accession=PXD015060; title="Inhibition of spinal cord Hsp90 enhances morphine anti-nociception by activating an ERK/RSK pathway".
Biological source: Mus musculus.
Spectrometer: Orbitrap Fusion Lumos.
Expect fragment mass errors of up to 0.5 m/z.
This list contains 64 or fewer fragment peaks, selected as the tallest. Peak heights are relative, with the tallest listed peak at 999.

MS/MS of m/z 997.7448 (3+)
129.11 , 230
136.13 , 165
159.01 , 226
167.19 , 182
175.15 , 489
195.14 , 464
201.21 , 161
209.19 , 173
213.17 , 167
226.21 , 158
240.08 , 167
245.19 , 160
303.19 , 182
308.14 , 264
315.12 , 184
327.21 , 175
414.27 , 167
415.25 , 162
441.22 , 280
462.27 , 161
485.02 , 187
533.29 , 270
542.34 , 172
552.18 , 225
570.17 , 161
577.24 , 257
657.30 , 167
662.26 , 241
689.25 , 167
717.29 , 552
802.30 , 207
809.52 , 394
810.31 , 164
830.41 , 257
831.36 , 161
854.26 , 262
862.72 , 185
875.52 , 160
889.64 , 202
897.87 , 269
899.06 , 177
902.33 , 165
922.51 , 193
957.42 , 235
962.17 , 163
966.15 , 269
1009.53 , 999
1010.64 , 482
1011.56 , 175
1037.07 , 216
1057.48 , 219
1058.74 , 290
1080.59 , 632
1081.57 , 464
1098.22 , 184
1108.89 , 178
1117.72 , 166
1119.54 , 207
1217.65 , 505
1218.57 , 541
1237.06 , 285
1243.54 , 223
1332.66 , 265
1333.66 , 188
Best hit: HGMDEFISS[+79.9663]NPCNFDHASLFEMVQR (prob. 0.55); or HGMDEFIS[+79.9663]SNPCNFDHASLFEMVQR (prob. 0.45)
Protein: Calcium-dependent secretion activator 1 (Cadps, Q80TJ1); Observed mass: 2990.213 Da
Peak annotations, taking the likeliest candidate: 1009.53 -> y8, 1080.59 -> y9, 717.29 -> b6, 1217.65 -> y10, 175.15 -> y1, 1010.64 -> y8 13C, 195.14 -> b2, 809.52 -> y6, 441.22 -> b4, 533.29 -> y4, 1332.66 -> y11, 308.14 -> b3-H2O, 830.41 -> b7, 662.26 -> y5, 552.18 -> b5-H2O, 922.51 -> y7, 303.19 -> y2, 167.19 -> a2, 831.36 -> b7 13C, 570.17 -> b5